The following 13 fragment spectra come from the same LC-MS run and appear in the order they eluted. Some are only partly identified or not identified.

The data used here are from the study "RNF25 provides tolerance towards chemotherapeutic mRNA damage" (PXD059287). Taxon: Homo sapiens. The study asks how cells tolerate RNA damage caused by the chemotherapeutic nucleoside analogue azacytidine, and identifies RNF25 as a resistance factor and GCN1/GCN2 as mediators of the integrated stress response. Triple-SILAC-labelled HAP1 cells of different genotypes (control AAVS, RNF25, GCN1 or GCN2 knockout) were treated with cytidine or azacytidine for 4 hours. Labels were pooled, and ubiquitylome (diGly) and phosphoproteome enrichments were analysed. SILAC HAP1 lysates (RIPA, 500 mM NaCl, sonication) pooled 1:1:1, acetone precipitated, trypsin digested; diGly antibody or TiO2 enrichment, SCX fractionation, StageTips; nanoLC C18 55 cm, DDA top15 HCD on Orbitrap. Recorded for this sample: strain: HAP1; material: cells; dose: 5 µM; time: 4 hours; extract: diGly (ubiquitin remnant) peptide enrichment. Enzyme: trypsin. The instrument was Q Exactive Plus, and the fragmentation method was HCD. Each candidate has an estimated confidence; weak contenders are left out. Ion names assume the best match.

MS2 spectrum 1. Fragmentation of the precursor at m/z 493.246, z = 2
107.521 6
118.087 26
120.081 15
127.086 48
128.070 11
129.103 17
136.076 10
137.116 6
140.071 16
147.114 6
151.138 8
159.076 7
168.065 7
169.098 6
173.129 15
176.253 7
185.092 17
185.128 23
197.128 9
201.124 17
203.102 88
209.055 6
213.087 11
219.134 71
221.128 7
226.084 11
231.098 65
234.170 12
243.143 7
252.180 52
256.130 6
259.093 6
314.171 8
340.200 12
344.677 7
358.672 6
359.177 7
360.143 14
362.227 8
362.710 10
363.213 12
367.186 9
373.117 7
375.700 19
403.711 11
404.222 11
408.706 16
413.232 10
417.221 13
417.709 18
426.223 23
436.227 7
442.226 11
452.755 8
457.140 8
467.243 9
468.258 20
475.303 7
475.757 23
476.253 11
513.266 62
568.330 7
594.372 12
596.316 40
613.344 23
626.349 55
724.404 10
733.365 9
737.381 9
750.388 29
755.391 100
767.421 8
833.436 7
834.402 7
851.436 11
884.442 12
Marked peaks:
y(1): 185.128
a(2): 203.102
b(2)-18: 213.087
b(2): 231.098
y(2): 314.171
b(3): 360.143
y(3): 442.226
y(4): 513.266
y(5): 626.349
y(6)-18: 737.381
y(6): 755.391
y(7): 884.442
First choice: TEEIAQER(+10)
ID confidence: very strong, 99%
Lower-ranked matches: none close

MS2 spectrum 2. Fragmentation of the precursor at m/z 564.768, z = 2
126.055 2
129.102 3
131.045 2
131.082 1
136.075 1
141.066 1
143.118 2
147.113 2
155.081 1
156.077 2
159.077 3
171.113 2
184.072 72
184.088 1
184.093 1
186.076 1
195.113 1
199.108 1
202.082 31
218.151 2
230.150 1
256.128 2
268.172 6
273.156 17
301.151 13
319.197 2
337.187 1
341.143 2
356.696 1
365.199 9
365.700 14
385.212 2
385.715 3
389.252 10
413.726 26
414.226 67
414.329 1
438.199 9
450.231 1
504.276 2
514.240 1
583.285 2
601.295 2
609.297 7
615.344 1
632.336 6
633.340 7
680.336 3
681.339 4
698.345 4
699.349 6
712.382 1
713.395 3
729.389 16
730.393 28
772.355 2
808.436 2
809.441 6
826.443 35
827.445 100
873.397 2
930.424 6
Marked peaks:
immonium Y: 136.075
a(2): 171.113
b(2): 199.108
b(3): 256.128
y(2): 268.172
y(9)^2: 514.240
y(5): 609.297
y(6): 772.355
y(7): 873.397
y(8): 930.424
First choice: TPGTYPEDSR(+6)
ID confidence: moderate, 80%
Lower-ranked matches: something else - very weak, 20%

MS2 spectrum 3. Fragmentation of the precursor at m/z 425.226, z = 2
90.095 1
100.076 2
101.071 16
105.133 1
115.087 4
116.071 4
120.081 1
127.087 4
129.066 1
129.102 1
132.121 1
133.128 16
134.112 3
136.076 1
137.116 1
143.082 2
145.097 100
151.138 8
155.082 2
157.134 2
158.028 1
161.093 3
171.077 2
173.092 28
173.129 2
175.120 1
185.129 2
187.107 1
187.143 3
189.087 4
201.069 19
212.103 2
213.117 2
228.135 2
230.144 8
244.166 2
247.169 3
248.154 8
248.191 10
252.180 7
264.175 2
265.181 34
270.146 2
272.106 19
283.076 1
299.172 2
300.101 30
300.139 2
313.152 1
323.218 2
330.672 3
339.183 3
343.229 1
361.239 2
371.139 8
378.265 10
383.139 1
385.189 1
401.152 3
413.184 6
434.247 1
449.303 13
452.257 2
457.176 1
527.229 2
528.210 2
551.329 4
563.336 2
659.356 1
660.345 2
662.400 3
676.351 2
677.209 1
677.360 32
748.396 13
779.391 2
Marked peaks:
y(1)-18: 133.128
y(1)-17: 134.112
a(2): 145.097
y(1): 151.138
b(2)-18: 155.082
AI-28 internal: 157.134
b(2): 173.092
AI internal: 185.129
IN internal: 228.135
y(2)-18: 247.169
y(2)-17: 248.154
y(2): 265.181
AC[+125.0477]-28 internal: 272.106
AIN internal: 299.172
AC[+125.0477] internal: 300.101
y(5)-17^2: 330.672
y(5)^2: 339.183
y(3)-17: 361.239
AC[+125.0477]A internal: 371.139
y(3): 378.265
b(3)-18: 383.139
b(3): 401.152
C[+125.0477]AI internal: 413.184
y(4): 449.303
C[+125.0477]AIN internal: 527.229
y(5): 677.360
y(6): 748.396
First choice: TAC[+125.0477]AINK[+4.0251]
ID confidence: strong, 90%
Lower-ranked matches: none close

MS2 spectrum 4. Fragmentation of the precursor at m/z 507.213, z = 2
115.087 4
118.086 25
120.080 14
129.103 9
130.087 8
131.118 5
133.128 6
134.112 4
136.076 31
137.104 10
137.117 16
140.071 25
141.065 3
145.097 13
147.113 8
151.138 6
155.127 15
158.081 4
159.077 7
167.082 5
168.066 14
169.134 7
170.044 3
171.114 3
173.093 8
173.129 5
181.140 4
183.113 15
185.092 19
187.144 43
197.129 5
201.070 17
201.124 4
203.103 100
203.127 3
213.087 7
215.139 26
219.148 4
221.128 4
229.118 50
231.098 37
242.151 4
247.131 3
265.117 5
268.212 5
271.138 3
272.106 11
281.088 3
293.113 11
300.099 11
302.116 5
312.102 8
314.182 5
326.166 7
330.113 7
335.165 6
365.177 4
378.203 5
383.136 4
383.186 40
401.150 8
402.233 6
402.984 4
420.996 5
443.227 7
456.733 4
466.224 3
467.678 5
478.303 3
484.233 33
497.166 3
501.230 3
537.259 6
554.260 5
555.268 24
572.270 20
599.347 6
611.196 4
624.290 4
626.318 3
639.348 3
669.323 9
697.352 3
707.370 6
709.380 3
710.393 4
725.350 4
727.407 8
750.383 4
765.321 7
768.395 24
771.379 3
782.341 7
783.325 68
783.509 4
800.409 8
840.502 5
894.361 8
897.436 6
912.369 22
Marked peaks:
y(1)-18: 137.117
y(1): 155.127
a(2): 203.103
b(2)-18: 213.087
b(2): 231.098
y(2)-18: 365.177
C[+125.0477]AT-18 internal: 383.136
y(2): 383.186
C[+125.0477]AT internal: 401.150
y(3)-18: 466.224
y(3): 484.233
y(4)-18: 537.259
y(4): 555.268
y(5)-18: 765.321
y(5): 783.325
y(6)-18: 894.361
y(6): 912.369
First choice: TEC[+125.0477]ATC[+125.0477]K[+8.0142]
ID confidence: strong, 90%
Lower-ranked matches: none close
Protein: PHD finger protein 14 (PHF14, O94880) | Protein's organism: Homo sapiens

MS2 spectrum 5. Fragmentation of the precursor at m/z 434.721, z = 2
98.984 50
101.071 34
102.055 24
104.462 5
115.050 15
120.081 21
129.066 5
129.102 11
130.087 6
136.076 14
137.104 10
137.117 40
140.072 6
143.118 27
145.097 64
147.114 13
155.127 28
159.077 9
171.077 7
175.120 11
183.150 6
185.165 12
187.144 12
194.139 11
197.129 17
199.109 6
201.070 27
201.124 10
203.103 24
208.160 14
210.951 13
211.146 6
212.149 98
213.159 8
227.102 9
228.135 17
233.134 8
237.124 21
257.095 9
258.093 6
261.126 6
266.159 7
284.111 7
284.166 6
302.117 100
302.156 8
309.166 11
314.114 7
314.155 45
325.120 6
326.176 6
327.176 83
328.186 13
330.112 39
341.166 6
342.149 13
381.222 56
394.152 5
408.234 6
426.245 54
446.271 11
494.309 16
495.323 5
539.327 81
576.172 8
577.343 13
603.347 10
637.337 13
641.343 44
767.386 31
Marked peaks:
y(1)-18: 137.117
y(1): 155.127
y(2)-18: 194.139
y(2): 212.149
a(2): 302.117
y(3)-18: 309.166
y(3): 327.176
LVD internal: 328.186
b(2): 330.112
y(4)-18: 408.234
y(4): 426.245
y(5): 539.327
y(6): 767.386
First choice: TC[+125.0477]LVDGK[+8.0142]
ID confidence: moderate, 70%
Lower-ranked matches: TC[+125.0477]IVDGK[+8.0142] - very weak, 20%
Leucine and isoleucine cannot be told apart here.

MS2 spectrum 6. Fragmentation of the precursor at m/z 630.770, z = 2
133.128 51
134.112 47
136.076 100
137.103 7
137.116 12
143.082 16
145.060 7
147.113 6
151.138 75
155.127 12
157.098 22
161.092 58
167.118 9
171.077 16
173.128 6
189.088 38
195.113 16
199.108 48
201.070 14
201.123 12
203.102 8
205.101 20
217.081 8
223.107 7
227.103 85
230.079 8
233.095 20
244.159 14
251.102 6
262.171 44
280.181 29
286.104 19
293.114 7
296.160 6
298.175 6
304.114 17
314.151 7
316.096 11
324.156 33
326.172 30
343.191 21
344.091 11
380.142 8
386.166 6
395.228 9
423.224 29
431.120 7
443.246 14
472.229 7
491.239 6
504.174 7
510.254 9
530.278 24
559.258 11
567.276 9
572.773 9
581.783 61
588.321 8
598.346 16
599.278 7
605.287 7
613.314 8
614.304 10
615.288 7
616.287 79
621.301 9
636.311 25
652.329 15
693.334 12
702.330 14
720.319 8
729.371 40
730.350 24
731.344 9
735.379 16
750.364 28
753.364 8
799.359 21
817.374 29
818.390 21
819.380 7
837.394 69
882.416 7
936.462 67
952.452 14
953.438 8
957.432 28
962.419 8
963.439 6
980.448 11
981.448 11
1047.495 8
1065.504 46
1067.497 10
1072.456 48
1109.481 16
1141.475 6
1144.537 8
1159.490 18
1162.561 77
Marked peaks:
y(1)-18: 137.116
y(1): 155.127
a(2): 161.092
b(2)-18: 171.077
b(2): 189.088
b(3)-18: 286.104
b(3): 304.114
y(3): 343.191
y(4): 472.229
y(5): 559.258
y(6): 616.287
y(7): 729.371
y(8): 957.432
y(9): 1072.456
y(10)-18: 1141.475
y(10): 1159.490
First choice: TSDC[+125.0477]IGSEGMK[+8.0142]
ID confidence: strong, 90%
Lower-ranked matches: none close
Protein: AT-rich interactive domain-containing protein 4A (ARID4A, P29374) | Protein's organism: Homo sapiens

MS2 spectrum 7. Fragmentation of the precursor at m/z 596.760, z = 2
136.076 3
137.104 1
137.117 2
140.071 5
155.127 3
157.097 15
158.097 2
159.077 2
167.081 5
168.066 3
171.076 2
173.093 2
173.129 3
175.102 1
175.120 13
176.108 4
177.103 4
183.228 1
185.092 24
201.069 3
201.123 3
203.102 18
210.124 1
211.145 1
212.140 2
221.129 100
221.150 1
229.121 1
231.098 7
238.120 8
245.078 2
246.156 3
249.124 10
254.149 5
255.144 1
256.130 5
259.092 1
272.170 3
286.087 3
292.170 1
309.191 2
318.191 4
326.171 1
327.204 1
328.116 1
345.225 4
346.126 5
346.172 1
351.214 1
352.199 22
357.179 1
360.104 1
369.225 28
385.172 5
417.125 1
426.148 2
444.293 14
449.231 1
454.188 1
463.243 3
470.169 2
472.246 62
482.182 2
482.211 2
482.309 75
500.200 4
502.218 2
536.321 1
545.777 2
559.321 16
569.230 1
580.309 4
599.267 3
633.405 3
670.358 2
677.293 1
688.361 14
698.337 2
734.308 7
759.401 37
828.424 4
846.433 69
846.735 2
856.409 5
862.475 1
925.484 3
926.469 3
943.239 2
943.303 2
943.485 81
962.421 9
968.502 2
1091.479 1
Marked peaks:
immonium Y: 136.076
y(1)-18: 137.117
y(1): 155.127
a(2): 203.102
b(2): 231.098
y(2): 318.191
b(3)-18: 328.116
b(3): 346.126
y(3): 449.231
y(4): 677.293
y(5): 734.308
y(7): 962.421
y(8): 1091.479
First choice: TEDLGC[+125.0477]MYK[+8.0142]
ID confidence: strong, 90%
Lower-ranked matches: none close
Protein: Cullin-3 (CUL3, Q13618) | Protein's organism: Homo sapiens

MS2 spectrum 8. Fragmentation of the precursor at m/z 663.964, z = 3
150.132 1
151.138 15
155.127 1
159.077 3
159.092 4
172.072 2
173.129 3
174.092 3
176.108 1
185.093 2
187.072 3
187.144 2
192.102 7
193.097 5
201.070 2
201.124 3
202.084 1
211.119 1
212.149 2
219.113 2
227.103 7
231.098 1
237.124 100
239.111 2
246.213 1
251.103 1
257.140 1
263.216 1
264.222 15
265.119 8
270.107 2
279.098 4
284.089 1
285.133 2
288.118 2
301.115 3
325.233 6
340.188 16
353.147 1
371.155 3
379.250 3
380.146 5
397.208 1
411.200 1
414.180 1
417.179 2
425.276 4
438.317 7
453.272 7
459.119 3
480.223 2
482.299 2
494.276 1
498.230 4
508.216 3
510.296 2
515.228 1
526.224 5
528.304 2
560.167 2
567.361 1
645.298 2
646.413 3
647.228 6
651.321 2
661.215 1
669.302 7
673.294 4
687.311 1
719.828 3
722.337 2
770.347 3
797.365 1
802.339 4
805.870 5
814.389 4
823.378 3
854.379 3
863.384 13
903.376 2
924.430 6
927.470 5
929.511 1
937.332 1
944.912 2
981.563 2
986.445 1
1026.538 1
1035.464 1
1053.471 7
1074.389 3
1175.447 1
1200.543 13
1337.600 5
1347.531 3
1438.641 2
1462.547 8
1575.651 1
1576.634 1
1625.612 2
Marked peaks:
y(1): 151.138
DA-28 internal: 159.077
DA internal: 187.072
ET internal: 231.098
a(2): 237.124
y(2)-18: 246.213
YD-28 internal: 251.103
HF-28 internal: 257.140
y(2): 264.222
b(2): 265.119
DAT-18 internal: 270.107
YD internal: 279.098
HF internal: 285.133
DAT internal: 288.118
y(3): 379.250
b(3): 380.146
ATTH internal: 411.200
HFE internal: 414.180
C[+125.0477]DD internal: 459.119
y(4): 494.276
THFE internal: 515.228
TC[+125.0477]DD internal: 560.167
y(10)^2: 669.302
y(11)^2: 719.828
y(5): 722.337
y(12)^2: 770.347
y(13)-17^2: 797.365
y(13)^2: 805.870
y(6): 823.378
y(14)-18^2: 854.379
y(14)^2: 863.384
y(7): 924.430
y(15)^2: 944.912
y(8)-18: 1035.464
y(8): 1053.471
y(9): 1200.543
y(10): 1337.600
y(11): 1438.641
First choice: TYDATTHFETTC[+125.0477]DDIK[+4.0251]
ID confidence: strong, 90%
Lower-ranked matches: none close
Protein: Rab GDP dissociation inhibitor beta (GDI2, P50395) | Protein's organism: Homo sapiens

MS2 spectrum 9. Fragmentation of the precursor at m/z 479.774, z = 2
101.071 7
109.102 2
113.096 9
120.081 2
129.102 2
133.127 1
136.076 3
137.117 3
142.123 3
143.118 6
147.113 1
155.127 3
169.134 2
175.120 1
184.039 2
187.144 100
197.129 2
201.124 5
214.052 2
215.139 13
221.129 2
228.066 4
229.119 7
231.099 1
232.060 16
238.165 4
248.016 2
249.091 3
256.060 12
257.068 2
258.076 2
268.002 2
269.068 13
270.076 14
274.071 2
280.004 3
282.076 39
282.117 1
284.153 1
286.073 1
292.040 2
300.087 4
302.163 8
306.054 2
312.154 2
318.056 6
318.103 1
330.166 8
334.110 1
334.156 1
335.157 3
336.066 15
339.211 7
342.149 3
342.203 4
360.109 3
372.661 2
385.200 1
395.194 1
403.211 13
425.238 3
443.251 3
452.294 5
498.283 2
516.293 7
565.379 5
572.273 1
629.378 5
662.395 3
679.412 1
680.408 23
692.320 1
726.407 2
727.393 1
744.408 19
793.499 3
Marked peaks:
y(1)-18: 137.117
y(1): 155.127
a(2): 187.144
b(2)-18: 197.129
LD-28 internal: 201.124
b(2): 215.139
LD internal: 229.119
y(2)-64: 238.165
TM(ox) internal: 249.091
y(2)-18: 284.153
y(2): 302.163
b(3)-18: 312.154
b(3): 330.166
y(3)-64: 339.211
LDL internal: 342.203
y(3)-18: 385.200
y(3): 403.211
b(4)-18: 425.238
b(4): 443.251
y(4)-64: 452.294
y(4)-18: 498.283
y(4): 516.293
y(5)-64: 565.379
y(5): 629.378
y(6)-64: 680.408
y(6): 744.408
First choice: TLDLLTM(ox)K(+8)
ID confidence: very strong, 99%
Lower-ranked matches: none close
Protein: Septin-10 (SEPTIN10, Q9P0V9) | Protein's organism: Homo sapiens

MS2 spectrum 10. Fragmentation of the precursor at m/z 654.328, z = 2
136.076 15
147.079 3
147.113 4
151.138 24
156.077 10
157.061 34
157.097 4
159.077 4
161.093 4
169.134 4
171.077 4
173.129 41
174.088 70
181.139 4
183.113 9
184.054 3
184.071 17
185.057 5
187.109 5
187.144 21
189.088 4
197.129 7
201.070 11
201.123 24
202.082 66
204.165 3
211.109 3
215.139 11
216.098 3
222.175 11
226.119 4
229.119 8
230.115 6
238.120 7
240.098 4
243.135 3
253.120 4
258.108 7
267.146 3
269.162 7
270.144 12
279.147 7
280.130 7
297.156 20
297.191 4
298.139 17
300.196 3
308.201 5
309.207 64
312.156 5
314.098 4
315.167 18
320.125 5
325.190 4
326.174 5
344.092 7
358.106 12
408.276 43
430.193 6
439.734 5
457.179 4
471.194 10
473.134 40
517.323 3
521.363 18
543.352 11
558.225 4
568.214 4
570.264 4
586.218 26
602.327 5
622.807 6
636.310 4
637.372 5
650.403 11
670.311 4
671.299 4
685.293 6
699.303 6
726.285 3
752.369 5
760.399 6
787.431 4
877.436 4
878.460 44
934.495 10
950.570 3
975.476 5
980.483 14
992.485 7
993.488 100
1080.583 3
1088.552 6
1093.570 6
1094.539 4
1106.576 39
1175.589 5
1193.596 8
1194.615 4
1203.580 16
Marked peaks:
y(1): 151.138
SA internal: 159.077
SL-28 internal: 173.129
a(2): 174.088
SL-18 internal: 183.113
b(2)-18: 184.071
b(2)-17: 185.057
VS internal: 187.109
SL internal: 201.123
b(2): 202.082
y(2)-18: 204.165
EI-28 internal: 215.139
y(2): 222.175
LD internal: 229.119
EI internal: 243.135
b(3)-18: 297.156
b(3)-17: 298.139
y(3): 309.207
b(3): 315.167
DC[+125.0477] internal: 344.092
C[+125.0477]E internal: 358.106
y(4): 408.276
b(4): 430.193
y(7)^2: 439.734
LDC[+125.0477] internal: 457.179
C[+125.0477]EI internal: 471.194
DC[+125.0477]E internal: 473.134
y(5): 521.363
C[+125.0477]EIV internal: 570.264
LDC[+125.0477]E internal: 586.218
y(6): 650.403
y(7): 878.460
y(8)-18: 975.476
y(8): 993.488
y(9)-18: 1088.552
y(9): 1106.576
y(10)-18: 1175.589
y(10): 1193.596
First choice: NSLDC[+125.0477]EIVSAK[+4.0251]
ID confidence: strong, 90%
Lower-ranked matches: none close
Protein: Adenylyl cyclase-associated protein 1 (CAP1, Q01518) | Protein's organism: Homo sapiens

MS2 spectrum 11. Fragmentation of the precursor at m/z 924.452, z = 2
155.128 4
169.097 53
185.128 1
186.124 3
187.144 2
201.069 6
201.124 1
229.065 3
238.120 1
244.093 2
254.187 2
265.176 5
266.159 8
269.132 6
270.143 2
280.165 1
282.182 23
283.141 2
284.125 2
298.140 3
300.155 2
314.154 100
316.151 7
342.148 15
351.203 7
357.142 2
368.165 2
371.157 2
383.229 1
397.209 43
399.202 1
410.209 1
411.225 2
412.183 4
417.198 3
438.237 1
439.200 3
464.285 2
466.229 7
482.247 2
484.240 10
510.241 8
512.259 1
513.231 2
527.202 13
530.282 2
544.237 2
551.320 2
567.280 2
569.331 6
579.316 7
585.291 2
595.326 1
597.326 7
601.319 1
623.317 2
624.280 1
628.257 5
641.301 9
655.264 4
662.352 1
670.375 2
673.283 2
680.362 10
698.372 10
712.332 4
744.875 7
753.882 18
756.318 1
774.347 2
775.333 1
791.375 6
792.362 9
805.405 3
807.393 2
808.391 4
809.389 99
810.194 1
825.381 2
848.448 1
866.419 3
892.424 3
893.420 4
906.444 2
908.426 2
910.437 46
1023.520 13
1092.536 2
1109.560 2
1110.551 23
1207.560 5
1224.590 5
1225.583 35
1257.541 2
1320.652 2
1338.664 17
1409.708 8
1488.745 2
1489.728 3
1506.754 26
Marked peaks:
y(1): 155.128
PA internal: 169.097
AL internal: 185.128
a(1): 201.069
SL internal: 201.124
NE internal: 244.093
y(2)-18: 265.176
y(2)-17: 266.159
TPA internal: 270.143
IPA internal: 282.182
PAN internal: 283.141
LDS-18 internal: 298.140
ALD internal: 300.155
a(2): 314.154
LDS internal: 316.151
b(2): 342.148
LTPA internal: 383.229
PALD internal: 397.209
PANE internal: 412.183
DSLT internal: 417.198
b(3): 439.200
a(4): 482.247
PALDS internal: 484.240
b(4): 510.241
y(9)^2: 512.259
a(5): 595.326
PALDSL internal: 597.326
b(5): 623.317
y(5)-17: 624.280
y(5): 641.301
y(6): 712.332
y(14)-18^2: 744.875
y(14)^2: 753.882
y(7)-18: 791.375
y(7)-17: 792.362
y(7): 809.389
b(7): 825.381
y(8)-18: 892.424
y(8)-17: 893.420
y(8): 910.437
y(9): 1023.520
y(10)-18: 1092.536
y(10): 1110.551
y(11)-18: 1207.560
y(11): 1225.583
y(12)-18: 1320.652
y(12): 1338.664
y(13): 1409.708
y(14)-18: 1488.745
y(14)-17: 1489.728
y(14): 1506.754
First choice: C[+125.0477]IPALDSLTPANEDQK[+8.0142]
ID confidence: strong, 90%
Lower-ranked matches: none close
Protein: 60 kDa heat shock protein, mitochondrial (HSPD1, P10809) | Protein's organism: Homo sapiens

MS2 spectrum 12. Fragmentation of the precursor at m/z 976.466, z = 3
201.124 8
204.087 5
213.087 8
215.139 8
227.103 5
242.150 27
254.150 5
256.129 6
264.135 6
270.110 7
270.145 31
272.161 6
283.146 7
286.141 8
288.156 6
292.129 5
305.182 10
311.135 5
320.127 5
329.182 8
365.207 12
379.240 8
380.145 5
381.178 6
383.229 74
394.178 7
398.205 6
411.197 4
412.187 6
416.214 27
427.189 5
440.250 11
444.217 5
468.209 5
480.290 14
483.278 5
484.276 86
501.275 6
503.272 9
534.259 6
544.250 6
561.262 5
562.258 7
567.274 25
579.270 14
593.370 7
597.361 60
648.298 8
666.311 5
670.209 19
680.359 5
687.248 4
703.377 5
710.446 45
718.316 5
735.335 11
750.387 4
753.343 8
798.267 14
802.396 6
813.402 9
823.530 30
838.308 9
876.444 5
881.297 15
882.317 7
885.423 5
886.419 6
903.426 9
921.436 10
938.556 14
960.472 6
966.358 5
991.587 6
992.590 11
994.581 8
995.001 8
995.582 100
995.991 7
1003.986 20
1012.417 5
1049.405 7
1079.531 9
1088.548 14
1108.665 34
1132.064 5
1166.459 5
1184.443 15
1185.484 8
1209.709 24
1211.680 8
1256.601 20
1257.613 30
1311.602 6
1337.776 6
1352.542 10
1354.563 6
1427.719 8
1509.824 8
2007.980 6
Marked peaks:
SL internal: 201.124
PD internal: 213.087
TL internal: 215.139
LQ internal: 242.150
TLG-18 internal: 254.150
SPA internal: 256.129
QY-28 internal: 264.135
PDG internal: 270.110
b(3)-18: 270.145
TLG internal: 272.161
LGD internal: 286.141
b(3): 288.156
QY internal: 292.129
SLQ internal: 329.182
PAPD internal: 381.178
y(3): 383.229
b(4)-18: 398.205
b(4): 416.214
y(4): 484.276
b(5)-17: 562.258
y(5): 597.361
b(6)-18: 648.298
b(6): 666.311
y(6): 710.446
b(7)-18: 735.335
b(7): 753.343
y(7): 823.530
b(9)-18: 903.426
b(9): 921.436
y(8): 938.556
y(9): 995.582
y(18)^2: 1003.986
y(20)-17^2: 1079.531
y(10): 1108.665
y(11): 1209.709
y(23)^2: 1256.601
y(12): 1337.776
y(14): 1509.824
First choice: SSLQYSSPAPDGC[+125.0477]GDQTLGDLLLTPTR[+10.0083]
ID confidence: strong, 90%
Lower-ranked matches: none close
Protein: Trifunctional purine biosynthetic protein adenosine-3 (GART, P22102) | Protein's organism: Homo sapiens

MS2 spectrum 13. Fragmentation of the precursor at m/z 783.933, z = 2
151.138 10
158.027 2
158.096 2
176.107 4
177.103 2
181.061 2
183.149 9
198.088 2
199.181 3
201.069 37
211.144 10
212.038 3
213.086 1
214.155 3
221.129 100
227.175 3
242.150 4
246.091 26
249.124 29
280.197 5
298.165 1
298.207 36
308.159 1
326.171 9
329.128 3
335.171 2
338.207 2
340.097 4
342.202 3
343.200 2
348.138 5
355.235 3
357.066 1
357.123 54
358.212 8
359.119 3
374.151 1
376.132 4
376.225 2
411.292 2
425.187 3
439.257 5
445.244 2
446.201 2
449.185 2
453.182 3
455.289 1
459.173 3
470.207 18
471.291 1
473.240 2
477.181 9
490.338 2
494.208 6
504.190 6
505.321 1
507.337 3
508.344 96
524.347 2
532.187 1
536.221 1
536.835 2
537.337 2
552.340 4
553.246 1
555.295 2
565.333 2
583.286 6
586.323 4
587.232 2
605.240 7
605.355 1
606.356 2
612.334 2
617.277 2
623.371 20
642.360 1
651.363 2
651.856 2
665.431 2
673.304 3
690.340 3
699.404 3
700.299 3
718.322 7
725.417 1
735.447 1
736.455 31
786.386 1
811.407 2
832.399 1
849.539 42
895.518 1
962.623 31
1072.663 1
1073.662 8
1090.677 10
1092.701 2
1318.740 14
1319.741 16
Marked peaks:
y(1): 151.138
PI-28 internal: 183.149
LI-28 internal: 199.181
PI internal: 211.144
DP internal: 213.086
QL-28 internal: 214.155
a(2): 221.129
LI internal: 227.175
QL internal: 242.150
b(2): 249.124
y(2)-18: 280.197
y(2): 298.207
LDP internal: 326.171
C[+125.0477]Q-28 internal: 329.128
ILD internal: 342.202
FC[+125.0477]-28 internal: 348.138
QLI internal: 355.235
C[+125.0477]Q internal: 357.123
PIF internal: 358.212
FC[+125.0477] internal: 376.132
y(3): 411.292
ILDP internal: 439.257
a(3): 449.185
LILD internal: 455.289
b(3)-18: 459.173
C[+125.0477]QL internal: 470.207
DPIF internal: 473.240
b(3): 477.181
FC[+125.0477]Q internal: 504.190
y(4): 508.344
y(9)-18^2: 536.835
y(9)-17^2: 537.337
b(4)-18: 587.232
b(4): 605.240
y(5)-18: 605.355
FC[+125.0477]QL internal: 617.277
y(5): 623.371
y(10)-17^2: 651.363
b(5): 718.322
y(6): 736.455
y(7): 849.539
y(8): 962.623
y(9)-18: 1072.663
y(9)-17: 1073.662
y(9): 1090.677
y(10): 1318.740
y(10) iso1: 1319.741
First choice: TFC[+125.0477]QLILDPIFK[+4.0251]
ID confidence: strong, 90%
Lower-ranked matches: none close
Protein: Elongation factor 2 (EEF2, P13639) | Protein's organism: Homo sapiens